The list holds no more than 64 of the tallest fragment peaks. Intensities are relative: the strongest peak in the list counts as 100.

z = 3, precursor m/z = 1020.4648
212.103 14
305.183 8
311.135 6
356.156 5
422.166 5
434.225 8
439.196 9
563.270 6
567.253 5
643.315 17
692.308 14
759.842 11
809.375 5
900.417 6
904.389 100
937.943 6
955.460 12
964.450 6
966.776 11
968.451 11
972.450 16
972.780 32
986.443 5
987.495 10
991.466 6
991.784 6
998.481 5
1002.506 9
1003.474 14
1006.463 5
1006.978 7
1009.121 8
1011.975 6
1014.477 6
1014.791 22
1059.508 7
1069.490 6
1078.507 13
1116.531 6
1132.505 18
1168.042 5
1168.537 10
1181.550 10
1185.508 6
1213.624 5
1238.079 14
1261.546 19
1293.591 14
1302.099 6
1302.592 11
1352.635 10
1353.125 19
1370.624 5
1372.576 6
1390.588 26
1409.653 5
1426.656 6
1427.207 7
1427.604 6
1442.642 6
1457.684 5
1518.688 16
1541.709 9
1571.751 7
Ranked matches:
1. SGPNTQNEDIEKEVKEEIDPDEEESAK (confidence 0.99)
Modifications: none
Chemical formula: C125H199N33O56
Theoretical neutral mass: 3058.3738 Da
Mass error: -0.4 ppm
Matched intensity: 71%
Order not fixed by the main ion series: S1-G2, N7-E8, D9-E11, K12-E13, I18-D19, P20-D21, S25-K27
Explained peaks: 212.103 [internal PN], 305.183 [y3], 356.156 [b4], 434.225 [y4], 439.196 [b5-H2O], 563.270 [y5], 567.253 [b6-H2O], 692.308 [y6], 759.842 [y13^2+], 809.375 [y14^2+], 904.389 [y8], 937.943 [y16^2+], 955.460 [b17-H2O^2+], 964.450 [b17^2+], 972.450 [y25^3+], 972.780 [y25^3+ iso1], 1011.975 [b18-H2O^2+], 1014.477 [p-H2O^3+], 1014.791 [p-NH3^3+], 1069.490 [b19-H2O^2+], 1078.507 [b19^2+], 1116.531 [y19^2+], 1132.505 [y10], 1185.508 [b11], 1238.079 [y21^2+], 1261.546 [y11], 1293.591 [y22-NH3^2+], 1302.099 [y22^2+], 1302.592 [y22^2+ iso1], 1352.635 [y23^2+], 1353.125 [y23^2+ iso1], 1372.576 [y12-H2O], 1390.588 [y12], 1409.653 [y24^2+], 1442.642 [b13], 1518.688 [y13], 1541.709 [b14]

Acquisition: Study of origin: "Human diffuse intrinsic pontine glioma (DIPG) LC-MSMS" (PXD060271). Organism: Homo sapiens. Peptides were generated by digestion with trypsin. Instrument: Q Exactive HF (fragmentation by HCD).